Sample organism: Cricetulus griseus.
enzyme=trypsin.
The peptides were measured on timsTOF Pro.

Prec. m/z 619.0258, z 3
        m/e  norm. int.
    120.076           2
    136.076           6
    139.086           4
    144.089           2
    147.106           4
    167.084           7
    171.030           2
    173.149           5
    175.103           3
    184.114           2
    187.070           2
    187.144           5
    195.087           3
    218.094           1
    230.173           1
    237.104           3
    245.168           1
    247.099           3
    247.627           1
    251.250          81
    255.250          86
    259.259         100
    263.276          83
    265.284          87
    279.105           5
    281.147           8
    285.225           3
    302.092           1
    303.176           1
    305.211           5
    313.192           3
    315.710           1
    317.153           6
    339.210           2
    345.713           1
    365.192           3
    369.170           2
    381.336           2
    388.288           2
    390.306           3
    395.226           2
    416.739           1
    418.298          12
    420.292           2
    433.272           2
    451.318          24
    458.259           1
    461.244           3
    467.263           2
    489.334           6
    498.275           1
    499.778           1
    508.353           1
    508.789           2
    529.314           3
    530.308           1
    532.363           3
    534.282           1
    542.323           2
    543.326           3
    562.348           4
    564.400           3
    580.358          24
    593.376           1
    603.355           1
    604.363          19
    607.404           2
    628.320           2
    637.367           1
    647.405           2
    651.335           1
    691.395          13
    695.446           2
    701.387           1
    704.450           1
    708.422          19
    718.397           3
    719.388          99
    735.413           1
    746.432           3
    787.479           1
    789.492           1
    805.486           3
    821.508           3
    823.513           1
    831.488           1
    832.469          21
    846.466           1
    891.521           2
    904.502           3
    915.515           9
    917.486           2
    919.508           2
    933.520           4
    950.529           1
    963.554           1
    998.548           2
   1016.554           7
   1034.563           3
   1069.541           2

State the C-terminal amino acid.
Lysine (K)

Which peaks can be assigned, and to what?
451.318 [y1]; 580.358 [y2]; 708.422 [y3]; 821.508 [y4]; 418.298 [b1]; 489.334 [b2]; 604.363 [b3]; 719.388 [b4]; 832.469 [b5]; 933.520 [b6]; 1034.563 [b7]; 562.348 [y2-H2O]; 691.395 [y3-NH3]; 345.713 [y3-H2O++]; 701.387 [b4-H2O]; 915.515 [b6-H2O]; 1016.554 [b7-H2O]; 390.306 [a1]; 305.211 [intact tag]

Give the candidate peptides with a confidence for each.
[TMTpro]-LADDLTTLQEK[TMTpro], probability 99%

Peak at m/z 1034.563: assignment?
The peak at m/z 1034.563 is b7: the first 7 residues (LADDLTT), charge 1+.

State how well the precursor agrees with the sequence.
The error is -2.1 ppm relative to the theoretical m/z of 619.0271.

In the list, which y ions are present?
y1, y2, y3 and y4.

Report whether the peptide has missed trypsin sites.
No site was missed.